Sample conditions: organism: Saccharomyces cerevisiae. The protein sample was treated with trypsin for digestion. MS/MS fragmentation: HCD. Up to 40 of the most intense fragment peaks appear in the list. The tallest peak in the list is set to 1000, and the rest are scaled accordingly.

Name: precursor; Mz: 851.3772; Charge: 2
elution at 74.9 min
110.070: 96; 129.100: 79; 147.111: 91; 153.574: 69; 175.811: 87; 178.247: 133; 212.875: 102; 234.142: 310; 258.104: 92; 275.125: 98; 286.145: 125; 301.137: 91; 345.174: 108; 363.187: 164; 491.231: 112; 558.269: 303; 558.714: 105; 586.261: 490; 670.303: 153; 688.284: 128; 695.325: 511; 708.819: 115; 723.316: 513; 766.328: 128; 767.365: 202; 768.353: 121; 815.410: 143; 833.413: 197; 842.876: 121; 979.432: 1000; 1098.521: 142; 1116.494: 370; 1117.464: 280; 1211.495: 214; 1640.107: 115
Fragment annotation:
m/z 979.432: y8
m/z 723.316: b6
m/z 695.325: a6
m/z 586.261: b5
m/z 1116.494: y9
m/z 234.142: y2
m/z 558.269: a5
m/z 1211.495: b10
m/z 767.365: y6
m/z 363.187: y3
m/z 766.328: y12^2+
m/z 286.145: b3
m/z 842.876: precursor-17^2+
m/z 708.819: y11^2+
m/z 345.174: y3-18
m/z 275.125: internal HH
m/z 110.070: imm. H
m/z 147.111: y1
m/z 129.100: y1-18
ID: GLDYHHPDFEQESK
Match confidence: 99%
Close rivals: none
Mass error: -1.9 ppm | Matched intensity: 71% | Cleavages seen: 9 of 13 | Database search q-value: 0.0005 | Neutral mass: 1700.740 Da | Residues the ladder does not order: G1-L2, Y4-H5, P7-D8, F9-E10